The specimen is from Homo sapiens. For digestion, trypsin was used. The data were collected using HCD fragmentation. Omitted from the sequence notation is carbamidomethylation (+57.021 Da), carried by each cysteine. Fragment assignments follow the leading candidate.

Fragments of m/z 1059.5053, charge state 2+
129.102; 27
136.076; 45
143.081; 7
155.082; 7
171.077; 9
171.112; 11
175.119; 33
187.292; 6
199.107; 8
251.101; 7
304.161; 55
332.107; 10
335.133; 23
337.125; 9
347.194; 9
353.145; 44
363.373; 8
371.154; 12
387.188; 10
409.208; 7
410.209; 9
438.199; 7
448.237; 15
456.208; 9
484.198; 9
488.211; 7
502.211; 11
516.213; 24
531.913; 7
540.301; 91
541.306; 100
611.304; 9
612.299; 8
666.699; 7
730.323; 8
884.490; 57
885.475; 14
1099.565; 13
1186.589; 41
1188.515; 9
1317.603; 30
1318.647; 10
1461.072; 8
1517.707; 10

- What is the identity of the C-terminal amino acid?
  Arginine, written R.

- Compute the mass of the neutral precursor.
  The calculation (m/z − 1.00728) × 2 returns 2116.996 Da.

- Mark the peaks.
  171.112: b1, 175.119: y1, 304.161: y2, 332.107: int. TDD, 387.188: b3, 484.198: b4-H2O, 502.211: b4, 730.323: b6, 884.490: y8, 1099.565: y10, 1186.589: y11, 1517.707: y14

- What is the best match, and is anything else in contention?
  (ac)-KTDDVEAMSSQPALALDER, 99%